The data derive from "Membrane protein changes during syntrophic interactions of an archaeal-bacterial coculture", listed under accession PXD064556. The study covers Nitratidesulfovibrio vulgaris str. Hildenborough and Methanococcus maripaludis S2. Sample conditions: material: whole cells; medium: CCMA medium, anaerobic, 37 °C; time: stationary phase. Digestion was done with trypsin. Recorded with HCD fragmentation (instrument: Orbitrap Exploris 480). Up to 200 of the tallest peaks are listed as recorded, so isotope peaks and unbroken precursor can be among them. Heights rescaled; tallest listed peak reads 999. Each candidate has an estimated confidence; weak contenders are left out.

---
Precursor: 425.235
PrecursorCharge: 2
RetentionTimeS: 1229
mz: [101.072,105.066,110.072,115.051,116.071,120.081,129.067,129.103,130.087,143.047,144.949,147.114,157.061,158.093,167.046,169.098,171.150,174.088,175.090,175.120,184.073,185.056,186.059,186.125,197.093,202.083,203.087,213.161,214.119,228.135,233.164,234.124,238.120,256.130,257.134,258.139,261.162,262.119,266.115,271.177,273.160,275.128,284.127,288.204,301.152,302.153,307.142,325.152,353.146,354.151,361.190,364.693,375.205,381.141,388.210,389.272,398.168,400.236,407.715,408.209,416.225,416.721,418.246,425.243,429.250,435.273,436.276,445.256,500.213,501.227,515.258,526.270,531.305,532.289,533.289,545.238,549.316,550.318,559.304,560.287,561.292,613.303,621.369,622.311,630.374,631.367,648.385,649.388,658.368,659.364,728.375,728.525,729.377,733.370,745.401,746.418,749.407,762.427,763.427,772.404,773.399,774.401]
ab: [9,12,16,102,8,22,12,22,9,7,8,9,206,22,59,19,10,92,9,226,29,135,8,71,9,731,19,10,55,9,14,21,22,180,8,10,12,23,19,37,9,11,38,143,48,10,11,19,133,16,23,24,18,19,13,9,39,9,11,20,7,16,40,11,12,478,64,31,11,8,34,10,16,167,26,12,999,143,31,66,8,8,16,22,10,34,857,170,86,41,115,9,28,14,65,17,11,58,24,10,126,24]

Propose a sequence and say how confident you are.
1. SNVNFLR [0.99]

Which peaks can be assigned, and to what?
120.081,imm. F
158.093,y1-NH3
174.088,a2
175.090,a2 M+1
175.120,y1
184.073,b2-H2O
185.056,b2-NH3
186.059,b2-NH3 M+1
186.125,int(NV-CO)
202.083,b2
203.087,b2 M+1
214.119,int(NV)
233.164,int(FL-CO)
234.124,int(NF-CO)
261.162,int(FL)
262.119,int(NF)
271.177,y2-NH3
273.160,a3
284.127,b3-NH3
288.204,y2
301.152,b3
302.153,b3 M+1
361.190,int(VNF)
375.205,int(NFL)
398.168,b4-NH3
416.225,parent-H2O(2+)
416.721,parent-NH3(2+)
418.246,y3-NH3
435.273,y3
436.276,y3 M+1
531.305,y4-H2O
532.289,y4-NH3
533.289,y4-NH3 M+1
545.238,b5-NH3
549.316,y4
550.318,y4 M+1
648.385,y5
649.388,y5 M+1
745.401,y6-NH3
762.427,y6
763.427,y6 M+1